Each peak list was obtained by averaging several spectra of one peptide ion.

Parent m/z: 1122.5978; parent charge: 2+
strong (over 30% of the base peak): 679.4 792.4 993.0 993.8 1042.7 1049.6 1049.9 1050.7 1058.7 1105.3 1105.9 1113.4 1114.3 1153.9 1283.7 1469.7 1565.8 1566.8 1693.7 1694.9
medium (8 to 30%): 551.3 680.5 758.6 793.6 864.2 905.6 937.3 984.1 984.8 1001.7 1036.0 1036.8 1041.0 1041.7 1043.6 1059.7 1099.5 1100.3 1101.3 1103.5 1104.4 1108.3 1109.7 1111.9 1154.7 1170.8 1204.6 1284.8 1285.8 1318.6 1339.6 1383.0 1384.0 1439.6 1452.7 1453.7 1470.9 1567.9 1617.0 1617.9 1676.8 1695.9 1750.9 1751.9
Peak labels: 551.3 = y5, 679.4 = y7 +GA, 792.4 = y8 +L, 905.6 = y9 +L, 1042.7 = y10 +H, 1170.8 = y11 +Q, 1283.7 = y12 +L, 1383.0 = y13 +V, 1469.7 = y14 +S, 1617.0 = y15 +F, 937.3 = y18^2 +ANA, 1001.7 = y19^2 +E, 1339.6 = b13, 1452.7 = b14 +L, 1565.8 = b15 +L, 1693.7 = b17 +GA, 1750.9 = b18 +G, 1049.6 = b21^2 +PHI, 1676.8 = b17-17, 1113.4 = p-18^2, 680.5 = y7 13C, 793.6 = y8 13C, 1043.6 = y10 13C, 1284.8 = y12 13C, 1384.0 = y13 13C, 1453.7 = b14 13C, 1566.8 = b15 13C, 1617.9 = y15 13C, 1751.9 = b18 13C
Best match: GNAEANAFSVLQHLLGAGPHIK, 99%
Modified residues: none
Theoretical neutral mass: 2243.1811 Da
Share of listed intensity explained: 47%
Cleavages seen: 14 of 21
From protein: Cytochrome b-c1 complex subunit 2, mitochondrial (Uqcrc2, P32551)
Location: 278-299
Species: Rattus norvegicus
Order taken from the database: G1-A3, A5-A7, G16-A17, P19-I21

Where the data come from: Organism of origin: Rattus norvegicus. Acquired with CID fragmentation. Fragment m/z values are accurate only to about 0.5.